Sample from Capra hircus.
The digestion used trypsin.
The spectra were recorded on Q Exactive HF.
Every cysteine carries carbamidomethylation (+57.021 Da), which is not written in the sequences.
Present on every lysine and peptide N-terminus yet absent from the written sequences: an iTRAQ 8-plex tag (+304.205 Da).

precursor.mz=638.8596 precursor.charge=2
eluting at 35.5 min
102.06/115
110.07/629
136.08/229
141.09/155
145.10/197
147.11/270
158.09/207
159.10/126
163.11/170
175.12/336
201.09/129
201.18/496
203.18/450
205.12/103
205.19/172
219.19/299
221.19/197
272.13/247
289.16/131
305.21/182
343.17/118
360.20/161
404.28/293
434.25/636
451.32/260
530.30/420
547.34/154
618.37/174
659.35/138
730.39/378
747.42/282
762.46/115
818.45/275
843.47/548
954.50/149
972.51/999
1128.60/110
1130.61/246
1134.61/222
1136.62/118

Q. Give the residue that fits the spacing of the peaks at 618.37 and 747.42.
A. For a gap of 129.05, the match is glutamate (E), with residue mass 129.04.

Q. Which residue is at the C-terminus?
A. Residue: arginine (R).

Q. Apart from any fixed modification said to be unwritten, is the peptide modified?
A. No modifications to list.

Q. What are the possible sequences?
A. ELAEAVAGGR, very high, 99%

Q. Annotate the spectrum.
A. 102.06 (Imm-E); 158.09 (y1-NH3); 175.12 (y1); 289.16 (y3); 343.17 (y4-NH3); 360.20 (y4); 434.25 (b1); 530.30 (y6); 547.34 (b2); 618.37 (b3); 659.35 (y7); 730.39 (y8); 747.42 (b4); 818.45 (b5); 843.47 (y9)

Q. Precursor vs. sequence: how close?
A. The calculated m/z comes out at 638.8618, for an error of -3.4 ppm.

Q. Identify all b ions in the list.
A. b1, b2, b3, b4 and b5.